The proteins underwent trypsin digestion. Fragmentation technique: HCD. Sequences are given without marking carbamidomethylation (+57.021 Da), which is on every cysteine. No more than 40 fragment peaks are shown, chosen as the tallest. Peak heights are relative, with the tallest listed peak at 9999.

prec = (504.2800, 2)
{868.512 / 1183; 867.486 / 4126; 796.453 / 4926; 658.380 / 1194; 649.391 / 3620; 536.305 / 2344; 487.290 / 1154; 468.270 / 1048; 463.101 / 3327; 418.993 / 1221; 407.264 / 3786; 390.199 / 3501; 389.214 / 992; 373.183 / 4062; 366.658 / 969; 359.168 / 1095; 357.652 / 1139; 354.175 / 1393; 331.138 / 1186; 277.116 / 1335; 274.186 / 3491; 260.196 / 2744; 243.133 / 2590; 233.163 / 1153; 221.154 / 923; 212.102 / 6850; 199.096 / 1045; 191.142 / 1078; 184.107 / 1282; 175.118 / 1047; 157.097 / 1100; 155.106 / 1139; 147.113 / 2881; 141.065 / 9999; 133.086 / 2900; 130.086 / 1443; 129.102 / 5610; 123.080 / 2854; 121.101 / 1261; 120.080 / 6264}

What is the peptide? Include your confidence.
[+43.0058]-PAFLEFLK
Chance of being right: 99%

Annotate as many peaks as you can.
- b1, 141.065
- b2, 212.102
- imm. F, 120.080
- y1-H2O, 129.102
- y6, 796.453
- y7, 867.486
- y3, 407.264
- y5, 649.391
- internal-FLE, 390.199
- y1, 147.113
- y2, 260.196
- internal-LE, 243.133
- y4, 536.305
- y1-NH3, 130.086
- internal-EF, 277.116
- a2, 184.107
- b3, 359.168

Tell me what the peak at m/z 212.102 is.
The ion b2 gives the peak at m/z 212.102; it corresponds to the first 2 residues (PA), charge 1+.